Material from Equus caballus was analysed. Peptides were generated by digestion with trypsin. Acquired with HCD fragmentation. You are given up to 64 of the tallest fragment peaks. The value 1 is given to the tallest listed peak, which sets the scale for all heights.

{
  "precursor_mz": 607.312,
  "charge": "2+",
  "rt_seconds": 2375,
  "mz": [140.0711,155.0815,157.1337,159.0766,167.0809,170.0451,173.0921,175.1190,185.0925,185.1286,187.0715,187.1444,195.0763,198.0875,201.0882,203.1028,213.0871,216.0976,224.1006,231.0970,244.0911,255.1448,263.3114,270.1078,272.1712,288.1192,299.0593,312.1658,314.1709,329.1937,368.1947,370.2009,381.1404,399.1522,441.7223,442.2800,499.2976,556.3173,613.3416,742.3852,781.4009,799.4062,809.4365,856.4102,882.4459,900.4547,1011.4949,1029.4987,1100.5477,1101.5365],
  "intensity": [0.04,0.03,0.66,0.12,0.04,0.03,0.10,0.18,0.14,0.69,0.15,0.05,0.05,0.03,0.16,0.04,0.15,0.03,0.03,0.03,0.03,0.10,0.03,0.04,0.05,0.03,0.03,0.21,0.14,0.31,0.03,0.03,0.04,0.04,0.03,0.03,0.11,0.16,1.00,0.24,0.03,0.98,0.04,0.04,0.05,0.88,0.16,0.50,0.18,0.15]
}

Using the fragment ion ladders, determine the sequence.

The uncharged mass of the precursor at m/z 607.312 (2+) is 1212.609 Da.

From a start of water plus a proton (19.018), the y ions read from the C-terminal end:
y1 175.1190: +156.1012 = R
y2 272.1712: +97.0522 = P
y3 329.1937: +57.0225 = G
y4 442.2800: +113.0863 = L/I
y5 499.2976: +57.0176 = G
y6 556.3173: +57.0197 = G
y7 613.3416: +57.0243 = G
y8 742.3852: +129.0436 = E
y9 799.4062: +57.0210 = G
y10 900.4547: +101.0485 = T
y11 1029.4987: +129.0440 = E
Interval from the last y ion to the full peptide (MH+): 184.12 = a gap that fits A + L/I (order open)

The b series goes from the N-terminus, and its starting value is a proton (1.007):
b2 185.1286: +184.1213 = a gap that fits A + L/I (order open)
b3 314.1709: +129.0423 = E

Together the steps give [184.1213]ETGEGGGLGPR, with each open stretch written as its mass. Read L as L or I.

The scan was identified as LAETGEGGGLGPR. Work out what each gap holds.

The gap of 184.1213 is LA, calculated 184.121.
Peptide mass: 1212.610 Da (calculated).

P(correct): 0.99
Labelled peaks:
* 155.0815 = int. GP
* 157.1337 = a2
* 159.0766 = int. TG
* 173.0921 = int. AE-CO
* 175.1190 = y1
* 185.1286 = b2
* 187.0715 = int. GE
* 201.0882 = int. AE
* 203.1028 = int. ET-CO
* 213.0871 = int. ET-H2O
* 231.0970 = int. ET
* 244.0911 = int. GEG
* 255.1448 = y2-NH3
* 270.1078 = int. ETG-H2O
* 272.1712 = y2
* 288.1192 = int. ETG
* 312.1658 = y3-NH3
* 314.1709 = b3
* 329.1937 = y3
* 441.7223 = y10-H2O++
* 442.2800 = y4
* 499.2976 = y5
* 556.3173 = y6
* 613.3416 = y7
* 742.3852 = y8
* 781.4009 = y9-H2O
* 799.4062 = y9
* 882.4459 = y10-H2O
* 900.4547 = y10
* 1011.4949 = y11-H2O
* 1029.4987 = y11